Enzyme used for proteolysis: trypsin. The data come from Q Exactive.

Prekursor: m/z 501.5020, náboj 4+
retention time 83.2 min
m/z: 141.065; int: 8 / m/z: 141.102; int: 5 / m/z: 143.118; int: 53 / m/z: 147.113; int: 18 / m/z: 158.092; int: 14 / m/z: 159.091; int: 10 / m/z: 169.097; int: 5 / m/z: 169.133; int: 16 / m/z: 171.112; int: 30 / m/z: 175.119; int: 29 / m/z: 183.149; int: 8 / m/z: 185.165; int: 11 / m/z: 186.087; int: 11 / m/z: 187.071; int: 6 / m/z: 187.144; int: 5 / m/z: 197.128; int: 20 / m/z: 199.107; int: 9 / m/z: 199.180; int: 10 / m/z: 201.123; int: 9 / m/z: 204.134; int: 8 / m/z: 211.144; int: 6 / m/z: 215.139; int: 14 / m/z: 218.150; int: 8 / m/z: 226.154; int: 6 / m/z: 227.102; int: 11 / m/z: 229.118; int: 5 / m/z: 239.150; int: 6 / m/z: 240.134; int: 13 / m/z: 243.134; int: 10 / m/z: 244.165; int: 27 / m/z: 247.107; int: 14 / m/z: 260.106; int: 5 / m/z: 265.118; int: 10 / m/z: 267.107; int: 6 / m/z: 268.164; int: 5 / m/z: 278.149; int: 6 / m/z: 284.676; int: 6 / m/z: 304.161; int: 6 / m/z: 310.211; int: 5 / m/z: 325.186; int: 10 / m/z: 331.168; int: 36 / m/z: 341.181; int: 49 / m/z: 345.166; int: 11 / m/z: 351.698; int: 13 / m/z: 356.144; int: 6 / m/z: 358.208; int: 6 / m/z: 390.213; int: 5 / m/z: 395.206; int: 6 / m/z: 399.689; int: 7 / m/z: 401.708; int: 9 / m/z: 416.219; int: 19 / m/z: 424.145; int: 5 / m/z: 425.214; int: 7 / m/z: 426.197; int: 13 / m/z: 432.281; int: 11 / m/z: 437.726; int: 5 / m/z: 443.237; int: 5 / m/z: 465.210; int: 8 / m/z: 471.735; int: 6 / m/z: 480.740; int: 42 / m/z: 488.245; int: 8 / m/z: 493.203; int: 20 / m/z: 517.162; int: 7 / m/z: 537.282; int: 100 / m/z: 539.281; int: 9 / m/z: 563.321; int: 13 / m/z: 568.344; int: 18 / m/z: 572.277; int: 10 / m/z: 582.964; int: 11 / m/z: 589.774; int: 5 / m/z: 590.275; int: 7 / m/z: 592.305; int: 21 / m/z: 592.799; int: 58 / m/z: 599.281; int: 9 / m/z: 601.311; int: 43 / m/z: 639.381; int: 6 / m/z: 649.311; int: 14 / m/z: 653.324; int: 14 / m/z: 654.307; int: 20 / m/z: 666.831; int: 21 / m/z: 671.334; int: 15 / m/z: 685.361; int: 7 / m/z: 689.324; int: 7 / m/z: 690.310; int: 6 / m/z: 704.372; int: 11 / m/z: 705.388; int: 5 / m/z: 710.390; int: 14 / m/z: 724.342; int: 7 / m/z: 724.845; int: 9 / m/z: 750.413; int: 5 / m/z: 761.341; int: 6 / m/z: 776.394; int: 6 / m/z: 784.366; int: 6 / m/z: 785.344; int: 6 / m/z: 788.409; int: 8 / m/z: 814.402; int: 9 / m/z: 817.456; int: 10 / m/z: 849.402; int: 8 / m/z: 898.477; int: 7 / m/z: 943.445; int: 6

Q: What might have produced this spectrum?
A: QKADLDMQLEELERER
Confidence: very high, 99%

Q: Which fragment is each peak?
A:
| m/z | ion |
|---|---|
| 158.09 | y1-NH3 |
| 175.12 | y1 |
| 187.07 | internal AD |
| 201.12 | internal DL-CO |
| 215.14 | internal LE-CO |
| 229.12 | internal DL |
| 239.15 | b2-H2O |
| 240.13 | b2-NH3 |
| 243.13 | internal LE |
| 260.11 | internal MQ |
| 304.16 | y2 |
| 351.70 | y5²⁺ |
| 416.22 | y6²⁺ |
| 425.21 | b4-H2O |
| 426.20 | b4-NH3 |
| 443.24 | y3-NH3 |
| 471.74 | y7-H2O²⁺ |
| 480.74 | y7²⁺ |
| 537.28 | y8²⁺ |
| 539.28 | b5-NH3 |
| 572.28 | y4-NH3 |
| 592.31 | y9-H2O²⁺ |
| 592.80 | y9-NH3²⁺ |
| 601.31 | y9²⁺ |
| 653.32 | b6-H2O |
| 654.31 | b6-NH3 |
| 666.83 | y10²⁺ |
| 671.33 | b6 |
| 685.36 | y5-NH3 |
| 724.34 | y11²⁺ |
| 724.85 | y11²⁺ iso1 |
| 784.37 | b7-H2O |
| 785.34 | b7-NH3 |
| 814.40 | y6-NH3 |
| 943.45 | y7-NH3 |

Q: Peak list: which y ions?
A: y1, y2, y5, y6, y7, y8, y9, y10 and y11.

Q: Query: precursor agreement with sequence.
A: We calculate m/z 501.5020, so the error is 0.0 ppm.

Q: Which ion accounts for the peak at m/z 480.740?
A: At m/z 480.740: y7²⁺, corresponding to the last 7 residues (EELERER), charge 2+.